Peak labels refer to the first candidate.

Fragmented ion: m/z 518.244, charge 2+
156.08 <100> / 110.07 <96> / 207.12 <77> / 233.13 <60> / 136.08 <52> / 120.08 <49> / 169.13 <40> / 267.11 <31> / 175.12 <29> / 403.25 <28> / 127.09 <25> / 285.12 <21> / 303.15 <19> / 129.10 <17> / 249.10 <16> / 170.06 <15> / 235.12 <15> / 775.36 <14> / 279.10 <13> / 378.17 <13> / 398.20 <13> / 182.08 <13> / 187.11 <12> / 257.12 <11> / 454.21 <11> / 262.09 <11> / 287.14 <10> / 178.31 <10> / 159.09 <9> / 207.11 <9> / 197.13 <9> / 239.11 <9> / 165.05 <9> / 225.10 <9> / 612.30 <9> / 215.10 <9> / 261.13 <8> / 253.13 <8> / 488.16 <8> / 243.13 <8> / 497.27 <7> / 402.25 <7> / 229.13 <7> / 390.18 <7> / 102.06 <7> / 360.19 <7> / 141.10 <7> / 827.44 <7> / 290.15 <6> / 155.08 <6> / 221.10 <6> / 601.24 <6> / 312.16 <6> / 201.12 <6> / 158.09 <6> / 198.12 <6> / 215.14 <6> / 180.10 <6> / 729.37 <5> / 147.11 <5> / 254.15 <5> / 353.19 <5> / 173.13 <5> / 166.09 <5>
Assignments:
156.08 y1 +H
285.12 y2 +E
398.20 y3 +L
497.27 y4 +V
612.30 y5 +D
775.36 y6 +Y
261.13 b2 +M(+15.99)L
267.11 y2-H2O
197.13 b2-CH4SO
360.19 b3-CH4SO
233.13 a2
378.17 internal YDV
102.06 E immonium
110.07 H immonium
136.08 Y immonium
Candidate: M(+15.99)LYDVLEH
Probability correct: 99%
Theoretical neutral mass: 1034.4743 Da
Peptide ends: one end was not made by the enzyme
Order not shown by the fragments: M1-L2

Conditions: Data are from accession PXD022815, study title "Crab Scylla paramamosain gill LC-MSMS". The sample under study is from Scylla paramamosain. Proteolysis was carried out with trypsin. Instrument = Orbitrap Fusion Lumos; fragmentation = HCD.